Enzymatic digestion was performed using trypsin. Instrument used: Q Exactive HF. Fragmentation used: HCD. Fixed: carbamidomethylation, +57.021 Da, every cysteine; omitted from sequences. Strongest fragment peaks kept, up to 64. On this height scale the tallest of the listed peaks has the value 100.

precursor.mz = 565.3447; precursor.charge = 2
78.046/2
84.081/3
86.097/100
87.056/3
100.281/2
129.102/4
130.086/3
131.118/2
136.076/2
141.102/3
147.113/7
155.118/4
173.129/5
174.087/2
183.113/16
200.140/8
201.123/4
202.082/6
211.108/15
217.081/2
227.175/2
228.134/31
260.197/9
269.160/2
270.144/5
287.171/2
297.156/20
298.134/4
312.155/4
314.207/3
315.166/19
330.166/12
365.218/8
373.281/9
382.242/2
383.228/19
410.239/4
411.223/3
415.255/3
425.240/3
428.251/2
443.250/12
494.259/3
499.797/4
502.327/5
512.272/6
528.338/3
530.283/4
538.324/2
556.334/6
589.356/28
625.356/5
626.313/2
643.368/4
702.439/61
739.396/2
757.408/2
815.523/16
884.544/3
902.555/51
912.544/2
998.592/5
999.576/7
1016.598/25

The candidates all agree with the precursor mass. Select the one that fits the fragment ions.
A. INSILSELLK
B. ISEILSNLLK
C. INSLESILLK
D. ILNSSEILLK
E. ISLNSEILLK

A (INSILSELLK). b and y ion matches: 13 for A, 10 for B, 11 for C, 8 for D and 9 for E.

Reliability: 0.99
Matched peaks:
84.081 → imm. K-NH3
86.097 → imm. L/I
87.056 → imm. N
129.102 → y1-H2O
130.086 → y1-NH3
147.113 → y1
173.129 → internal SI-CO
174.087 → internal NS-CO
183.113 → internal SI-H2O
200.140 → a2
201.123 → internal SI
202.082 → internal NS
211.108 → b2-NH3
217.081 → internal SE
227.175 → internal IL
228.134 → b2
260.197 → y2
287.171 → a3
297.156 → b3-H2O
312.155 → internal LSE-H2O
314.207 → internal SIL
315.166 → b3
330.166 → internal LSE
373.281 → y3
410.239 → b4-H2O
411.223 → b4-NH3
428.251 → b4
443.250 → internal ILSE
499.797 → y9-H2O^2
502.327 → y4
556.334 → prec-H2O^2
589.356 → y5
702.439 → y6
739.396 → b7-H2O
757.408 → b7
815.523 → y7
884.544 → y8-H2O
902.555 → y8
998.592 → y9-H2O
999.576 → y9-NH3
1016.598 → y9